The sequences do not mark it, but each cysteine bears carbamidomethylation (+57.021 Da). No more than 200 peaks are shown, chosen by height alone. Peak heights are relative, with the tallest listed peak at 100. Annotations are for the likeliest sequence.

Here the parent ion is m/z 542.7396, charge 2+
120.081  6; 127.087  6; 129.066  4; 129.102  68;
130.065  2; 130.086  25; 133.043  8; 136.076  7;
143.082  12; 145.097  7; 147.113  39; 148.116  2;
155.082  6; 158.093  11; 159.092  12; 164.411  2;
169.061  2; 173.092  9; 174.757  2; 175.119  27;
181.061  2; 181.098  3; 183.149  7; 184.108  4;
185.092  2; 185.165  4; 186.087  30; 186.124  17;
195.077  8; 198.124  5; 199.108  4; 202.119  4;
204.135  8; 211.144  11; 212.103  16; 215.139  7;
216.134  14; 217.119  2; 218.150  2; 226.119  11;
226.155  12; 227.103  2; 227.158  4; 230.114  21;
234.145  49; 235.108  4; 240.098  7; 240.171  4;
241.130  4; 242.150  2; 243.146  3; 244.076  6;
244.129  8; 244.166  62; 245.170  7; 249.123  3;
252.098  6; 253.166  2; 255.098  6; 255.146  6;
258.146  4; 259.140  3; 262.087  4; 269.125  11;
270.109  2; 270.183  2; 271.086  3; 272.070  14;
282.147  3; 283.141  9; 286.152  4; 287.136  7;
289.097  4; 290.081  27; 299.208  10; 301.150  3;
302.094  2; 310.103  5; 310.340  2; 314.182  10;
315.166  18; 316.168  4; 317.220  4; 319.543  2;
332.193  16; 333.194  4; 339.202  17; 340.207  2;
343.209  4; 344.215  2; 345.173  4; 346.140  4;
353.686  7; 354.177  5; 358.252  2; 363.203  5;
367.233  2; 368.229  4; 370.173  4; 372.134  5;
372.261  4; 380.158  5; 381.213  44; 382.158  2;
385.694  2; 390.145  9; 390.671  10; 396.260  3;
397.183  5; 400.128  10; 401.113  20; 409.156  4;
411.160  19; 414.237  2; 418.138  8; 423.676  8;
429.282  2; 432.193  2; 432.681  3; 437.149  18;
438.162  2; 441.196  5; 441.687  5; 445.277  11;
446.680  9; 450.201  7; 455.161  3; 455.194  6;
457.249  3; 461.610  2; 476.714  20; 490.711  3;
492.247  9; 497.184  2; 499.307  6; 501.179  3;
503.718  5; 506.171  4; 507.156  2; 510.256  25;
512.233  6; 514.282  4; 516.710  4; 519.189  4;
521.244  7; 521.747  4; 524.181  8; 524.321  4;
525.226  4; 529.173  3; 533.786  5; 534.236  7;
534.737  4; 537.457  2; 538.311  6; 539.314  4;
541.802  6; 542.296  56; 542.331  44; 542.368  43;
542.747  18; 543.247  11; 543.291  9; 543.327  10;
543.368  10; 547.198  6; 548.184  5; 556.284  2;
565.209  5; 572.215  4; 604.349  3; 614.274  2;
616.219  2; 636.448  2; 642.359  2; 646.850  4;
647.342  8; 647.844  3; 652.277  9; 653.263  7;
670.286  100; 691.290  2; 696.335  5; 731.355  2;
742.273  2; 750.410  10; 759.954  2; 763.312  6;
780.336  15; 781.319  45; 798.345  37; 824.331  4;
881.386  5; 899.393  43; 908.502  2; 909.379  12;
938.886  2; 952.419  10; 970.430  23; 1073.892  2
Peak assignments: y1 +K = 147.11 | y2 +S = 234.15 | y3 +F = 381.21 | y4 +E = 510.26 | y5 +C = 670.29 | y6 +Q = 798.35 | y7 +T = 899.39 | y7^2 = 450.20 | y8 +A = 970.43 | b2 +[+43.0058]-AA = 186.09 | b3 +T = 287.14 | y1-H2O = 129.10 | y1-NH3 = 130.09 | y2-H2O = 216.13 | y2-NH3 = 217.12 | y3-H2O = 363.20 | y4-H2O = 492.25 | y5-H2O = 652.28 | y5-NH3 = 653.26 | y6-H2O = 780.34 | y6-NH3 = 781.32 | y6-H2O^2 = 390.67 | y7-H2O = 881.39 | y7-H2O^2 = 441.20 | y7-NH3^2 = 441.69 | y8-H2O = 952.42 | y8-H2O^2 = 476.71 | b3-H2O = 269.13 | b4-H2O = 397.18 | a2 = 158.09 | a3 = 259.14 | AT-CO internal = 145.10 | AT-H2O internal = 155.08 | AT internal = 173.09 | TQ-CO internal = 202.12 | TQ-H2O internal = 212.10 | TQ internal = 230.11 | FS internal = 235.11 | CE-CO internal = 262.09 | CE-H2O internal = 272.07 | ATQ-H2O internal = 283.14 | QC internal = 289.10 | CE internal = 290.08 | ATQ internal = 301.15 | TQC-H2O internal = 372.13 | TQC internal = 390.15 | QCE-H2O internal = 400.13 | QCE internal = 418.14 | CEF internal = 437.15 | TQCE internal = 519.19 | CEFS internal = 524.18 | QCEF internal = 565.21 | imm F = 120.08 | imm C(cam) = 133.04 | y1 13C = 148.12
Sequence: [+43.0058]-AATQCEFSK, almost certain
Mods: carbamylation on the N-terminus | Chemical formula: C44H69N13O17S | Calculated mass: 1083.4655 Da | Error: -0.8 ppm | Cleavages seen: 8 of 8 | Protein's organism: Homo sapiens | Order taken from the database: none

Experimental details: Biological source: Homo sapiens. Recorded for this sample: clinical group: histologically normal; time: adult; material: CD4+ T cells; extract: basic reversed-phase peptide fractionation; method: basic reversed-phase fractionation, LTQ Orbitrap Elite; fraction: 06. Protein digestion was performed with trypsin. Fragmentation = HCD.